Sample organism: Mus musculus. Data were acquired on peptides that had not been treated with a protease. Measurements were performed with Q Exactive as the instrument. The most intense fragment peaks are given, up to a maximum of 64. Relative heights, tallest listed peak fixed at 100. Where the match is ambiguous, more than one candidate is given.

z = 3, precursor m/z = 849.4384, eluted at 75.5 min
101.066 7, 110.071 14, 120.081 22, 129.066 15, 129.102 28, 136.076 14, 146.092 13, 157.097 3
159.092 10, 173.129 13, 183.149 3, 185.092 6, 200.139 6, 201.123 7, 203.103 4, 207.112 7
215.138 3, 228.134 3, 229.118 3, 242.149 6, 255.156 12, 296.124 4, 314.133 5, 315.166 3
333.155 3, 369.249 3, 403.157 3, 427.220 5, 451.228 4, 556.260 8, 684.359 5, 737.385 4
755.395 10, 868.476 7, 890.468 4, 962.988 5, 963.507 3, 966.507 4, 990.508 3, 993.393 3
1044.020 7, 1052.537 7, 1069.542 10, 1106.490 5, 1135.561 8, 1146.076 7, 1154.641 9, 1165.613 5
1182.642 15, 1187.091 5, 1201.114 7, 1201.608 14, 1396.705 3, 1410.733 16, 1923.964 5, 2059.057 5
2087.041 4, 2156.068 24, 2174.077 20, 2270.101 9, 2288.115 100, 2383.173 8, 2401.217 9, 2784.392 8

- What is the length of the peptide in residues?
  Its length is 22 residues.

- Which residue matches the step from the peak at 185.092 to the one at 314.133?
  With a residue mass of 129.043, glutamate (E) matches the gap of 129.041.

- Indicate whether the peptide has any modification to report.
  Yes, the following: amidation on the C-terminus.

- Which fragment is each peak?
  y1+ +Q-[-0.9840] 146.092
b2+ +PS 185.092
b3+ +E 314.133
b4+ +L 427.220
b5+ +E 556.260
b6+ +K 684.359
b7+ +A 755.395
b8+ +L 868.476
b10+ +SN 1069.542
b11+ +L 1182.642
b13+ +ID 1410.733
b17+ 1923.964
b18+ +Y 2087.041
b18++ 1044.020
b19+ +S 2174.077
b20+ +N 2288.115
b21+ +I 2401.217
b21++ 1201.114
y1-NH3+ 129.066
y2-NH3+ 242.149
b3-H2O+ 296.124
b7-H2O+ 737.385
b10-NH3+ 1052.537
b11-NH3+ 1165.613
b19-H2O+ 2156.068
b20-H2O+ 2270.101
b20-H2O++ 1135.561
b21-H2O+ 2383.173
a2+ 157.097
a11+ 1154.641
a18+ 2059.057
int. LS-CO 173.129
int. KA 200.139
int. LS 201.123
int. NL 228.134
int. ID 229.118
int. LSN 315.166
imm H 110.071
imm Y 136.076
b21++ 13C 1201.608

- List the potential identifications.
  PSELEKALSNLIDVYHNYSNIQ-[-0.9840]
Reliability: almost certain, 99%

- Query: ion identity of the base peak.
  Peak at m/z 2288.115, assigned b20+: the first 20 residues (PSELEKALSNLIDVYHNYSN), charge 1+.

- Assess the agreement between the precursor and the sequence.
  Computed m/z 849.4344, giving +4.7 ppm error.